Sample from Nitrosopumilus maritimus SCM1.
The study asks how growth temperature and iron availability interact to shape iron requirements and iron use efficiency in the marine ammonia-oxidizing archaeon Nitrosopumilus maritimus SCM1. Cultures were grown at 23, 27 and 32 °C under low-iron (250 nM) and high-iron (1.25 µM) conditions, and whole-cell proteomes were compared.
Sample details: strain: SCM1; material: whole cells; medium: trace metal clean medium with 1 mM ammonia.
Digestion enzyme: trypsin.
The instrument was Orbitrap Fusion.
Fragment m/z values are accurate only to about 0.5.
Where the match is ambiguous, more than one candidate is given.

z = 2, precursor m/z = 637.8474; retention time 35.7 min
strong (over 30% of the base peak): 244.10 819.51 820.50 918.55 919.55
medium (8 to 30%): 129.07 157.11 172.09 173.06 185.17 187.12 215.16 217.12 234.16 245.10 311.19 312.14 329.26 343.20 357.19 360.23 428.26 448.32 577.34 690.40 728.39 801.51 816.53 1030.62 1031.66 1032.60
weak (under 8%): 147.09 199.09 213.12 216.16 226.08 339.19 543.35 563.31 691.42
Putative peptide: GDALVELETLSK (almost certain)
Modifications: none | Theoretical neutral mass: 1273.6765 Da | Precursor mass error: +2.9 ppm | Protein match: Uncharacterized protein (Nmar_1483, A9A4S5) | Position in protein: 171-182 | Observed mass: 1273.680 Da | Order not shown by the fragments: G1-D2, T9-L10
Peak identities: y8 at 918.55, y7 at 819.51, b3 at 244.10, y8 13C at 919.55, y7 13C at 820.50, y2-NH3 at 217.12, b4 at 357.19, y6 at 690.40, y9 at 1031.66, y3-H2O or a4 at 329.26, y4 at 448.32, y5 at 577.34, y7-H2O at 801.51, y9 13C at 1032.60, y2 at 234.16, y1-H2O at 129.07, a5 at 428.26, b2 at 173.06, b3-H2O at 226.08, y1 at 147.09, b4-H2O at 339.19, y6 13C at 691.42